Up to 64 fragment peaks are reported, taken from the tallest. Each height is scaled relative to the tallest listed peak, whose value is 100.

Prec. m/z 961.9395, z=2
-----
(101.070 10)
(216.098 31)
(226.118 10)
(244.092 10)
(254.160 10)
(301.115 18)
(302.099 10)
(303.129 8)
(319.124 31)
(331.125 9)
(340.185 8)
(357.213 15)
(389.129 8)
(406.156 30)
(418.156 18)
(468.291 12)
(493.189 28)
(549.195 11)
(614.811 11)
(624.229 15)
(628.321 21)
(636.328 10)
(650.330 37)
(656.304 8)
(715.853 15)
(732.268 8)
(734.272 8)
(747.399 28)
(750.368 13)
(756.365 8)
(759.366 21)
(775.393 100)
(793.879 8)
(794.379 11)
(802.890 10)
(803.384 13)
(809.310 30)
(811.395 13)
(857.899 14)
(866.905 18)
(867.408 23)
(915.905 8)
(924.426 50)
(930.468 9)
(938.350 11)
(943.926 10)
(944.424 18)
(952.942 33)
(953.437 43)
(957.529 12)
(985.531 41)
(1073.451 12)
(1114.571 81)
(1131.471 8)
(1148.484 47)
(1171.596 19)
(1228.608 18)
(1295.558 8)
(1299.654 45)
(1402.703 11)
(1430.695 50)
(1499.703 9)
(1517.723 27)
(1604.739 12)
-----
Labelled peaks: y3+ 319.12; y4+ 406.16; y5+ 493.19; y6+ 624.23; y9+ 809.31; y10+ 938.35; y12+ 1148.48; y13+ 1295.56; b2+ 254.16; b4+ 468.29; b5+ 628.32; b6+ 775.39; b8+ 985.53; b9+ 1114.57; b10+ 1171.60; b11+ 1228.61; b11++ 614.81; b12+ 1299.65; b12++ 650.33; b13+ 1430.70; b13++ 715.85; b14+ 1517.72; b14++ 759.37; b15+ 1604.74; b15++ 802.89; b16++ 866.91; b17++ 924.43; y3-H2O+ 301.12; y3-NH3+ 302.10; y4-NH3+ 389.13; y8-H2O+ 734.27; y12-NH3+ 1131.47; b14-H2O+ 1499.70; b14-H2O++ 750.37; b15-H2O++ 793.88; b15-NH3++ 794.38; b16-H2O++ 857.90; b17-NH3++ 915.91; a6+ 747.40; a8+ 957.53; a13+ 1402.70; precursor-H2O++ 952.94; precursor-NH3++ 953.44; SQ internal 216.10; QD internal 244.09; SSQ internal 303.13; SQD internal 331.13; PLE internal 340.19; SSQD internal 418.16; imm(Q) 101.07; b15++ isotope 803.38; b16++ isotope 867.41
Best hit: PRLTC[Carbamidomethyl]FPLEGGAMSSQDG
Confidence: 0.99
Calculated mass: 1921.8662 Da
Precursor error: -0.9 ppm
Explained intensity: 90%
Bond coverage: 14 of 17
Order not fixed by the main ion series: P1-R2, L3-T4, P7-L8

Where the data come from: The peptide ions were fragmented by HCD. Origin: chemical peptide synthesis.